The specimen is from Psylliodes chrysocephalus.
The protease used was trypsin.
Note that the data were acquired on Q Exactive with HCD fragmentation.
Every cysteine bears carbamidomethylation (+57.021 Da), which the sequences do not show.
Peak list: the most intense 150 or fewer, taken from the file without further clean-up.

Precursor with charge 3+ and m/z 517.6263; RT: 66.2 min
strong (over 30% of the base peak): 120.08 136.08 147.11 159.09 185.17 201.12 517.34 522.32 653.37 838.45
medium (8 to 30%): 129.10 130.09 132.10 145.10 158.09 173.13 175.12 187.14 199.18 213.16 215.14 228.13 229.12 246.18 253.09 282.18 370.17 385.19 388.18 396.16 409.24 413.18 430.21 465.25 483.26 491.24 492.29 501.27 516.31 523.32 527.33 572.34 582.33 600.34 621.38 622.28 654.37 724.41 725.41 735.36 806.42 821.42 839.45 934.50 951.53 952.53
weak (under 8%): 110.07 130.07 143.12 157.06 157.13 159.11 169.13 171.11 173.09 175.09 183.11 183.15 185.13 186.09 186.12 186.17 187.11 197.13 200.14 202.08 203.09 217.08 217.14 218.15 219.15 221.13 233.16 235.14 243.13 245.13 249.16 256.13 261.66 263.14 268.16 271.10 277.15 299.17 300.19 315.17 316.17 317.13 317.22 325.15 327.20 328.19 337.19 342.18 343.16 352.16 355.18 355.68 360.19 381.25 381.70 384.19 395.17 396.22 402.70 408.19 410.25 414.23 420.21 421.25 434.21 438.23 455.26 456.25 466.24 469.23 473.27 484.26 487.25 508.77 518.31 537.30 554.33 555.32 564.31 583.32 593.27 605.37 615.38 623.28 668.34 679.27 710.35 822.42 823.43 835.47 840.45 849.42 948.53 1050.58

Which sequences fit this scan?
1. VLGGSSVLNAMLYVK, secure, 99%

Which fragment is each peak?
* 129.10 = y1-18
* 130.09 = y1-17
* 136.08 = Y immonium
* 143.12 = internal LG-28
* 147.11 = y1
* 158.09 = internal NA-28
* 159.11 = internal SV-28
* 171.11 = internal LG
* 175.09 = internal AM-28
* 185.17 = a2
* 186.09 = internal NA
* 186.17 = a2 13C
* 187.11 = internal SV
* 200.14 = internal LN-28
* 202.08 = internal GGS
* 203.09 = internal AM
* 213.16 = b2
* 217.14 = internal ML-28
* 228.13 = internal LN
* 235.14 = internal YV-28
* 245.13 = internal ML
* 246.18 = y2
* 249.16 = internal LY-28
* 263.14 = internal YV
* 277.15 = internal LY
* 282.18 = internal SVL-18
* 299.17 = internal LNA
* 300.19 = internal SVL
* 315.17 = internal LGGS
* 316.17 = internal AML
* 317.13 = internal NAM
* 396.22 = b5-18
* 408.19 = internal MLY
* 409.24 = y3
* 410.25 = y3 13C
* 414.23 = b5
* 430.21 = internal LNAM
* 473.27 = a6
* 483.26 = b6-18
* 501.27 = b6
* 572.34 = a7
* 582.33 = b7-18
* 600.34 = b7
* 653.37 = y5
* 654.37 = y5 13C
* 724.41 = y6
* 821.42 = y7-17
* 822.42 = y7-17 13C
* 838.45 = y7
* 839.45 = y7 13C
* 840.45 = y7 13C2
* 934.50 = y8-17
* 951.53 = y8